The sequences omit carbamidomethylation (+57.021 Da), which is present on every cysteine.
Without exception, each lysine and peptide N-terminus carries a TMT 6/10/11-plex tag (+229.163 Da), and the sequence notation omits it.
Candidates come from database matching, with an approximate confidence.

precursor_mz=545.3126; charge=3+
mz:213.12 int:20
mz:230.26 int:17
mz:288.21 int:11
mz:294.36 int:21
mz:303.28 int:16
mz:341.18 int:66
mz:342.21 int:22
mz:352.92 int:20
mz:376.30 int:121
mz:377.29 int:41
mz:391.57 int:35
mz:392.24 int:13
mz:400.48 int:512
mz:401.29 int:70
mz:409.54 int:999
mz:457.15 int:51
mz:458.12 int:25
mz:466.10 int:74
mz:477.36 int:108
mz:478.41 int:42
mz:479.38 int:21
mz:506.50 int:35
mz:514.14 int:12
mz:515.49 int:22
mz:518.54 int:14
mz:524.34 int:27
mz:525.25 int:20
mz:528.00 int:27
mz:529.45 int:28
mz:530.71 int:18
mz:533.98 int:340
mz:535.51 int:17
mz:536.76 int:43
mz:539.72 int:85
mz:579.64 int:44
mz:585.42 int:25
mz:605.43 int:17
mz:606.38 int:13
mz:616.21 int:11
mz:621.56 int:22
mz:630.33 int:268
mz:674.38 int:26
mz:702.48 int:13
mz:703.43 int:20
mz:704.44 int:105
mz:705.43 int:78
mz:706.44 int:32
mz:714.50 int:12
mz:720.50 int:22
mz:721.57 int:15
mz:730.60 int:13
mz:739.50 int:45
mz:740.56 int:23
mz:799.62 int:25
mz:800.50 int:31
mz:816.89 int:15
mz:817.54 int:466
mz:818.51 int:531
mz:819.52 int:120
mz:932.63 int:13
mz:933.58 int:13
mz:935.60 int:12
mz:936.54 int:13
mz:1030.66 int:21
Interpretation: TMLELPDQTK
Reliability: secure, 99%
Modifications: only the fixed ones; Molecular formula: C66[13C]8H126N14[15N]2O22S; Calculated monoisotopic mass: 1632.9162 Da; Share of listed intensity explained: 56%; Source protein: Transcription elongation factor A N-terminal and central domain-containing protein 2 (TCEANC2, Q96MN5); Position in protein: 47-56; Protein's organism: Homo sapiens; Precursor neutral mass: 1632.916 Da; Stretches of unproven order: T1-E4, L5-P6
Marked peaks:
* 376.30 = y1
* 377.29 = y1 M+1
* 400.48 = b5-H2O²⁺ or y5-H2O²⁺
* 409.54 = y5²⁺ or b5²⁺
* 477.36 = y2
* 478.41 = y2 M+1
* 515.49 = b7²⁺
* 539.72 = precursor-H2O³⁺
* 630.33 = b9²⁺
* 703.43 = y4-NH3
* 704.44 = b4
* 720.50 = y4
* 817.54 = y5 or b5

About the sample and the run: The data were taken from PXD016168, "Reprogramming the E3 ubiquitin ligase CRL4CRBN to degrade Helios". The origin of the sample is Homo sapiens. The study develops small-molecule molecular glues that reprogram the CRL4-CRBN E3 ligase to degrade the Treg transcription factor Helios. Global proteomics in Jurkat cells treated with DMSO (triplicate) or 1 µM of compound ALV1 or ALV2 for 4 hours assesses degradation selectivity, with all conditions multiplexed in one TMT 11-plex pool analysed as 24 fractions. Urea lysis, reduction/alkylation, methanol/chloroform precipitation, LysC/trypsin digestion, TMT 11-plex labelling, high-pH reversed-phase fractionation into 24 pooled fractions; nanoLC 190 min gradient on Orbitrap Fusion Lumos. Conditions of this sample: run type: fraction series; strain: Jurkat; material: cells; health: T-cell acute lymphoblastic leukemia cell line; time: 4 hours; tmt channels: vehicle (DMSO) x3, ALV1 1 µM, ALV2 1 µM; fraction: 22. Digestion enzyme: trypsin. Setup: Orbitrap Fusion Lumos, CID. Fragment masses are of low resolution, good to about 0.5 m/z.